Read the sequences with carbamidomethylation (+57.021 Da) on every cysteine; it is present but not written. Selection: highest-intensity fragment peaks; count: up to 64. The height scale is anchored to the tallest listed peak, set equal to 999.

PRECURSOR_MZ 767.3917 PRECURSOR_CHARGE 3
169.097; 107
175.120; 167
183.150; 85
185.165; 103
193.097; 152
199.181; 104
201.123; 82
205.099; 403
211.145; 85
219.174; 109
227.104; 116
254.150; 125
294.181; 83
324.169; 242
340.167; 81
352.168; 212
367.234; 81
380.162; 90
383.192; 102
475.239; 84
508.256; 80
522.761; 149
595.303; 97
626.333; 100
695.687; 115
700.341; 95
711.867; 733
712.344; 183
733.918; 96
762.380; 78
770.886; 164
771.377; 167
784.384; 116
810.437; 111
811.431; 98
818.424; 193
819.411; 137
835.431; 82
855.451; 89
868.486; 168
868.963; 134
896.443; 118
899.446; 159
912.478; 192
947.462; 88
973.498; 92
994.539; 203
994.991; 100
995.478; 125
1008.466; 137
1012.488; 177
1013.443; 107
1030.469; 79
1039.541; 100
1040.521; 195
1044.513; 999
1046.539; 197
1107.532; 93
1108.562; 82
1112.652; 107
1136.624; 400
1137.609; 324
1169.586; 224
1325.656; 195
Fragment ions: 175.12 y1 +R, 475.24 y3 +NW, 818.42 y6 +TLE, 947.46 y7 +E, 1044.51 y8 +P, 522.76 y8^2, 700.34 b6, 1030.47 b10, 1013.44 b10-17
Call: LQNCLAGGESLLPETLENWR (0.90)
PTMs: only the fixed ones
Calculated monoisotopic mass: 2299.1267 Da
Share of listed intensity explained: 19%
Protein's organism: Homo sapiens
Neutral mass: 2299.153 Da
Peptide ends: one end was not made by the enzyme
Residues whose order the peaks leave open: L1-A6, G7-S10, T15-E17, N18-W19

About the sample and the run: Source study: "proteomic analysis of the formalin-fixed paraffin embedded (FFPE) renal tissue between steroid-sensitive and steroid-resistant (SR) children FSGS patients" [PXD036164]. The sample derives from Homo sapiens. Protease: trypsin. Tandem mass spectra were obtained on Q Exactive HF by means of HCD fragmentation.